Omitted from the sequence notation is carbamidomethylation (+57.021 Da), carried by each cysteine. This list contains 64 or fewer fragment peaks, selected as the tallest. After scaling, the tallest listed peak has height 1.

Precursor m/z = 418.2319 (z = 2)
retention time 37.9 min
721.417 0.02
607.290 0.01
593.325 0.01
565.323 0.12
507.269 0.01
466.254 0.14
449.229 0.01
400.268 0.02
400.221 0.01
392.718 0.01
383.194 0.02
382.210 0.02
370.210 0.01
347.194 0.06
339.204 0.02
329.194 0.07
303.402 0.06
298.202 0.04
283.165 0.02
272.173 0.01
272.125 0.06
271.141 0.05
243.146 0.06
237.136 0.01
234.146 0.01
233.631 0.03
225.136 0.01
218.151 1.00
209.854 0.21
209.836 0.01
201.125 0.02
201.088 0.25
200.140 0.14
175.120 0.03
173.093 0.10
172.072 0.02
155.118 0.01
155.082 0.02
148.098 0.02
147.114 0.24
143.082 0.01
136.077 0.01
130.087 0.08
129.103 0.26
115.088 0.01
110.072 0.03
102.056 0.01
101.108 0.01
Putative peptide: GGGVVHGPR (prob. 99%)
Modifications: none
Calculated mass: 834.4460 Da
Precursor error: +3.8 ppm
Share of listed intensity explained: 18%
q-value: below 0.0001
From protein: Large ribosomal subunit protein uL4m (mRpL4, Q9V3D0)
Neutral mass: 834.449 Da
Peak assignments: 175.12 = y1; 272.17 = y2; 329.19 = y3; 466.25 = y4; 233.63 = y4²⁺; 565.32 = y5; 283.17 = y5²⁺; 721.42 = y7; 172.07 = b3; 271.14 = b4; 370.21 = b5; 507.27 = b6; 449.23 = y4-NH3; 243.15 = a4; 110.07 = immonium H

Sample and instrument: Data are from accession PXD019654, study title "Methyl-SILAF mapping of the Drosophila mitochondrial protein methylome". Taxon: Drosophila melanogaster. Cleaved with trypsin. How were the ions fragmented? By HCD.